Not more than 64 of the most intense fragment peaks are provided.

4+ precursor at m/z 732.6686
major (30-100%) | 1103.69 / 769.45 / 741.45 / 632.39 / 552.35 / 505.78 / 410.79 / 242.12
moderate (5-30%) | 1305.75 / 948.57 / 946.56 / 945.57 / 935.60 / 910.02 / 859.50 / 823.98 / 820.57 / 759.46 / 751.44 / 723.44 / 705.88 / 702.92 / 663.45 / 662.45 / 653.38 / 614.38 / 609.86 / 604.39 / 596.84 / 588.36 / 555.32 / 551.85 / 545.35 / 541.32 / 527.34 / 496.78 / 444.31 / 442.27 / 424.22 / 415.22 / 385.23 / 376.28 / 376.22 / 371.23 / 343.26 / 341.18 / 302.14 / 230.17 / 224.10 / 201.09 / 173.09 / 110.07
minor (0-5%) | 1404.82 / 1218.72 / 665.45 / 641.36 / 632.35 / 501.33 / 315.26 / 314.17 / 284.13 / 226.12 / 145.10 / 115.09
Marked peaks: Imm-H = 110.07, int(TA-CO) = 145.10, int(TA) = 173.09, int(AE) = 201.09, cleaved tag = 230.17, int(P[Oxidation]Q) = 242.12, int(DPA) = 284.13, int(TAE) = 302.14, int(AEL) = 314.17, a1 = 315.26, int(P[Oxidation]QV) = 341.18, b1 = 343.26, b5-H2O++ = 376.22, y1 = 376.28, b5++ = 385.23, y3++ = 410.79, int(TAEL) = 415.22, b2 = 444.31, b7-H2O++ = 496.78, b7++ = 505.78, b3-H2O = 527.34, b3 = 545.35, y6++ = 552.35, b8++ = 555.32, b9-H2O++ = 596.84, a4 = 604.39, y7++ = 609.86, b4-H2O = 614.38, b10-H2O++ = 632.35, b4 = 632.39, b10++ = 641.36, y8++ = 653.38, y9++ = 702.92, b11++ = 705.88, a5 = 741.45, b5-H2O = 751.44, y10++ = 759.46, b5 = 769.45, y3 = 820.57, y11++ = 823.98, y12++ = 859.50, y13++ = 910.02, y4 = 935.60, y6 = 1103.69, y7 = 1218.72, y8 = 1305.75, y9 = 1404.82
Sequence: [TMT6plex]-LTTSHP[Oxidation]QVTAELVSDPADSK[TMT6plex]K[TMT6plex]
Estimated probability: 0.75
Observed mass: 2926.645 Da

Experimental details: The origin of the sample is Desulfitobacterium hafniense DCB-2. The enzyme used for digestion was trypsin. Instrument: Orbitrap Fusion Lumos, HCD.